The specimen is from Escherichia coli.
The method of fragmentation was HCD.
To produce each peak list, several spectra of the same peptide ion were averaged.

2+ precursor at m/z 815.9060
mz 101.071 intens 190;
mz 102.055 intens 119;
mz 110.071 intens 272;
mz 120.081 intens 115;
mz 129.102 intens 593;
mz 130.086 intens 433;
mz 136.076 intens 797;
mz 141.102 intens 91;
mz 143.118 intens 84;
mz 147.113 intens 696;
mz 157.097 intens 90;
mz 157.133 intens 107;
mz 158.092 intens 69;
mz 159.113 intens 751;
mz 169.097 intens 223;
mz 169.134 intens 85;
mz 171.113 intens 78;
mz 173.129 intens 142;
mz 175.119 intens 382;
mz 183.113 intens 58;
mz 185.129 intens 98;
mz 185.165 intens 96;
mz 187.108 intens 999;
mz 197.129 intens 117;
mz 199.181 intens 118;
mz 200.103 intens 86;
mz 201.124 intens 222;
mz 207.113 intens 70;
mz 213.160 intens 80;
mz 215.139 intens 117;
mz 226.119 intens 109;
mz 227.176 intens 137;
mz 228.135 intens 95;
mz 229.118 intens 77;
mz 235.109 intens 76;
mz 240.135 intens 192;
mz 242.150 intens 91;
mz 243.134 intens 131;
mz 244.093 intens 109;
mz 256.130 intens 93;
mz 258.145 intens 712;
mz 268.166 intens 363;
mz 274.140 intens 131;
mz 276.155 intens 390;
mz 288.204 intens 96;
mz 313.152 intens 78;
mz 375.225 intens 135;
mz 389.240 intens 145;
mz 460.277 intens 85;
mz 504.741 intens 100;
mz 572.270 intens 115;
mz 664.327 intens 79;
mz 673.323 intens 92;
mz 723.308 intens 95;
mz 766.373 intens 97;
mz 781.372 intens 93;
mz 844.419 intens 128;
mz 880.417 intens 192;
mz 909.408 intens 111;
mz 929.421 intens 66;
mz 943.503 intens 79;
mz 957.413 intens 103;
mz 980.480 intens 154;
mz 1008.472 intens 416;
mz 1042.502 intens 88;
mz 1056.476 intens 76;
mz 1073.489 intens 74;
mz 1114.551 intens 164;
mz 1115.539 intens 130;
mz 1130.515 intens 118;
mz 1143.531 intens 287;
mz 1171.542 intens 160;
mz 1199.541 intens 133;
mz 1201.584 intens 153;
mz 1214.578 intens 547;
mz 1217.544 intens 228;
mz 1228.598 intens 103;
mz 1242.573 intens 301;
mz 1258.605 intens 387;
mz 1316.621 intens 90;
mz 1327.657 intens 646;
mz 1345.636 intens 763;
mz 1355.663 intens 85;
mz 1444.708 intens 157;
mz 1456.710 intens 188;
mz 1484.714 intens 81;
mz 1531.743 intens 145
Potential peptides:
1. VSVSGSGNVAQYAIEK with a sodium ion in place of a proton (+21.982 Da) (unlocalised) (99%)
Protein: NADP-specific glutamate dehydrogenase (gdhA, P00370)
Protein's organism: Escherichia coli
Ions assigned: 101.07: Q immonium, 129.10: y1-H2O+, 130.09: y1-NH3+, 136.08: Y immonium, 143.12: internal-VA-CO, 147.11: y1+, 157.13: internal-AI-CO, 159.11: a2+, 169.10: b2-H2O+, 171.11: internal-VA, 185.13: internal-AI, 187.11: b2+, 200.10: internal-AQ, 207.11: internal-YA-CO, 235.11: internal-YA, 256.13: internal-SVS-H2O, 268.17: b3-H2O+, 274.14: internal-SVS, 673.32: y13++, 766.37: y15++, 844.42: y7+, 1114.55: y10+, 1115.54: y10+ isotope, 1201.58: y11+, 1258.61: y12+, 1345.64: y13+, 1444.71: y14+, 1456.71: a15+, 1484.71: b15+, 1531.74: y15+